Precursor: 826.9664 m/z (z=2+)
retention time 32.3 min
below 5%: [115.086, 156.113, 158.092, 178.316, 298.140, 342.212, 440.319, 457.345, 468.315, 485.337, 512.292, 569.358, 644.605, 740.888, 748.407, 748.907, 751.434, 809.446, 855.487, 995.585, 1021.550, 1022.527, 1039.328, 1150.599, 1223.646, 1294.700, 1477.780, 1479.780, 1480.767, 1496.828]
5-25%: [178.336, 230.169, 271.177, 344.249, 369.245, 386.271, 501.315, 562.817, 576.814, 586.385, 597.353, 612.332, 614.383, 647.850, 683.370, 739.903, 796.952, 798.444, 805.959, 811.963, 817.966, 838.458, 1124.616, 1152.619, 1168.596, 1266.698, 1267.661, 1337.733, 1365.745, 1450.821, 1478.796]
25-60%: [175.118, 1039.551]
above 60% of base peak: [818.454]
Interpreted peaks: 175.12 is y1; 501.32 is y5; 798.44 is y8; 1039.55 is y11; 1168.60 is y12; 1267.66 is y13; 386.27 is b1; 485.34 is b2; 614.38 is b3; 855.49 is b6; 512.29 is b8²⁺; 1152.62 is b9; 576.81 is b9²⁺; 1223.65 is b10; 612.33 is b10²⁺; 1294.70 is b11; 647.85 is b11²⁺; 1365.75 is b12; 683.37 is b12²⁺; 1478.80 is b13; 739.90 is b13²⁺; 158.09 is y1-NH3; 271.18 is y2-NH3; 342.21 is y3-NH3; 1021.55 is y11-H2O; 1022.53 is y11-NH3; 468.32 is b2-NH3; 597.35 is b3-NH3; 751.43 is b5-NH3; 838.46 is b6-NH3; 457.35 is a2; 586.39 is a3; 1266.70 is a11; 1337.73 is a12; 1450.82 is a13; 817.97 is precursor-H2O²⁺; 818.45 is precursor-NH3²⁺; 298.14 is int(PAE); 230.17 is tag ion
ID: [+229.1629]-RVEPGSPAEAAALR, secure
Mods: a TMT 6/10/11-plex tag on the N-terminus
Elemental formula: C68[13C]4H122N21[15N]O22
Calculated mass: 1651.9209 Da
Precursor mass error: -1.6 ppm
Backbone bonds with an ion: 10 of 13
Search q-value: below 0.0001
Protein match: Na(+)/H(+) exchange regulatory cofactor NHE-RF2 (NHERF2, Q15599)
Position in protein: 38-51
Protein's organism: Homo sapiens
Observed mass: 1651.918 Da

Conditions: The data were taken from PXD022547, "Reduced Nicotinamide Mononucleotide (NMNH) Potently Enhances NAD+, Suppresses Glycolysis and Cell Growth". Sampled organism(s): Homo sapiens. Recorded for this sample: material: cultured cells. The protease here was trypsin. Fragment spectra were generated by HCD and measured on Orbitrap Fusion Lumos.